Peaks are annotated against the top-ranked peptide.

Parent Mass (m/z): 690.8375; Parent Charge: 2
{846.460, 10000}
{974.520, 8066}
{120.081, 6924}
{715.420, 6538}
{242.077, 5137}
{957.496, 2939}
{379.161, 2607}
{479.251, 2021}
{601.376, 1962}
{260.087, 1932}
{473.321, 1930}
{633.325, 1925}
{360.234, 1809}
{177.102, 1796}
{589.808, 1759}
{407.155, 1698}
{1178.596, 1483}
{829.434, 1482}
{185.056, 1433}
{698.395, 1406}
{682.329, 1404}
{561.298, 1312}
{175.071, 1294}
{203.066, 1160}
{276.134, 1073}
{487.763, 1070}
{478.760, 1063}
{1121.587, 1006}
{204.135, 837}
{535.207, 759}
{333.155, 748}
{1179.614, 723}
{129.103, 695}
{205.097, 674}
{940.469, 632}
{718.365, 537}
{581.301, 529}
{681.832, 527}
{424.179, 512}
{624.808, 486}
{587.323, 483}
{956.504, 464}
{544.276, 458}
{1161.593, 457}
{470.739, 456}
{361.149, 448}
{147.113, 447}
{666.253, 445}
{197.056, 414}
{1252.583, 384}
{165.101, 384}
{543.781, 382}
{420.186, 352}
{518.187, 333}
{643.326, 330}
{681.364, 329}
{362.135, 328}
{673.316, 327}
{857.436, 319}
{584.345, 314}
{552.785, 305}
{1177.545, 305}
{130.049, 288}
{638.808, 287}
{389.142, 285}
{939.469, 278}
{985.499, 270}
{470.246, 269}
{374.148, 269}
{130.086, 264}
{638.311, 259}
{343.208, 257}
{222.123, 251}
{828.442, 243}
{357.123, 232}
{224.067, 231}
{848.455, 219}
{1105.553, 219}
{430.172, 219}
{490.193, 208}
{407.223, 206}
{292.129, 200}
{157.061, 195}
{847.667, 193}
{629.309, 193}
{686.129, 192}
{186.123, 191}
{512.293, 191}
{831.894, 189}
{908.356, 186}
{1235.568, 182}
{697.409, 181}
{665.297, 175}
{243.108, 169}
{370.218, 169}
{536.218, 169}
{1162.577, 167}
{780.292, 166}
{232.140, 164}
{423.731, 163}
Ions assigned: 147.113 y1+ | 204.135 y2+ | 360.234 y3+ | 473.321 y4+ | 601.376 y5+ | 715.420 y6+ | 846.460 y7+ | 423.731 y7++ | 974.520 y8+ | 487.763 y8++ | 1121.587 y9+ | 561.298 y9++ | 1178.596 y10+ | 589.808 y10++ | 633.325 y11++ | 203.066 b2+ | 260.087 b3+ | 407.155 b4+ | 666.253 b6+ | 780.292 b7+ | 908.356 b8+ | 1177.545 b10+ | 129.103 y1-H2O+ | 130.086 y1-NH3+ | 186.123 y2-H2O+ | 343.208 y3-NH3+ | 584.345 y5-NH3+ | 698.395 y6-NH3+ | 829.434 y7-NH3+ | 957.496 y8-NH3+ | 479.251 y8-NH3++ | 552.785 y9-NH3++ | 1161.593 y10-NH3+ | 581.301 y10-NH3++ | 624.808 y11-NH3++ | 185.056 b2-H2O+ | 242.077 b3-H2O+ | 389.142 b4-H2O+ | 518.187 b5-NH3+ | 175.071 a2+ | 379.161 a4+ | 681.832 parent-H2O++ | 682.329 parent-NH3++ | 177.102 internal-GF-CO | 205.097 internal-GF | 243.108 internal-NQ | 276.134 internal-FQ | 292.129 internal-SGF | 333.155 internal-GFQ | 374.148 internal-QMN | 420.186 internal-SGFQ | 512.293 internal-NQLR | 120.081 imm(F)
Possible sequences:
- DSGFQMNQLRGK	0.99
Monoisotopic mass: 1379.6616 Da; Cleavages seen: 11 of 11; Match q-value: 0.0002; From protein: Serotransferrin (TF, P02787); Residues: 123-134; Taxon: Homo sapiens; Neutral mass: 1379.660 Da

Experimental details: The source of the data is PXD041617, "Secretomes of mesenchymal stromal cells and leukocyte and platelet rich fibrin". The sample originates from Homo sapiens. The sample: material: L-PRF conditioned medium; extract: conditioned medium, 3 kDa ultrafiltration. Protein digestion was performed with trypsin. Run on LTQ Orbitrap Elite, fragmented with HCD.